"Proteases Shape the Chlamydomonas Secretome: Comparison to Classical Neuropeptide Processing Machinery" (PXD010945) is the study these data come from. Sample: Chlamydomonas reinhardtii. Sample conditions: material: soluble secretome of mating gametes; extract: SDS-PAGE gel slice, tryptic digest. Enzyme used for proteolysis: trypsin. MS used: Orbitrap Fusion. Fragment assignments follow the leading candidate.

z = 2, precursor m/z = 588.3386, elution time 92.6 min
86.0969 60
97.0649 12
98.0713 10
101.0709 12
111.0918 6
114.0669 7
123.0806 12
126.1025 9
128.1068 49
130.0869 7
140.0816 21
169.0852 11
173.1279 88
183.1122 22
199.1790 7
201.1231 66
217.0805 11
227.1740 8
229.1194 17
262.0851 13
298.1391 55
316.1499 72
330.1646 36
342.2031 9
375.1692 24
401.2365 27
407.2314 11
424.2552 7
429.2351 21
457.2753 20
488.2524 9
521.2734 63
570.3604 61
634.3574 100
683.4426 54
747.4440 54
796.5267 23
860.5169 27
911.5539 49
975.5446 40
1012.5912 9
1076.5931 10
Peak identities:
m/z 407.2314: y3 +M[Oxidation]IK
m/z 521.2734: y4 +N
m/z 634.3574: y5 +L
m/z 747.4440: y6 +I
m/z 860.5169: y7 +L
m/z 975.5446: y8 +D
m/z 1076.5931: y9 +T
m/z 201.1231: b2 +VT
m/z 316.1499: b3 +D
m/z 429.2351: b4 +L
m/z 130.0869: y1-NH3
m/z 457.2753: y4-CH4SO
m/z 570.3604: y5-CH4SO
m/z 683.4426: y6-CH4SO
m/z 796.5267: y7-CH4SO
m/z 911.5539: y8-CH4SO
m/z 183.1122: b2-H2O
m/z 298.1391: b3-H2O
m/z 173.1279: a2
m/z 401.2365: a4
m/z 199.1790: internal LI-CO
m/z 217.0805: internal TD
m/z 227.1740: internal LI
m/z 229.1194: internal DL
m/z 262.0851: internal NM[Oxidation]
m/z 330.1646: internal TDL
m/z 342.2031: internal DLI
m/z 375.1692: internal LNM[Oxidation]
m/z 488.2524: internal ILNM[Oxidation]
m/z 86.0969: imm. L/I
Peptide call: VTDLILNM[Oxidation]IK (near certain, 99%)
Cleavages seen: 7 of 9
Source protein: ACT domain-containing protein (CHLRE_18g749447v5, A0A2K3CNJ5)
Species: Chlamydomonas reinhardtii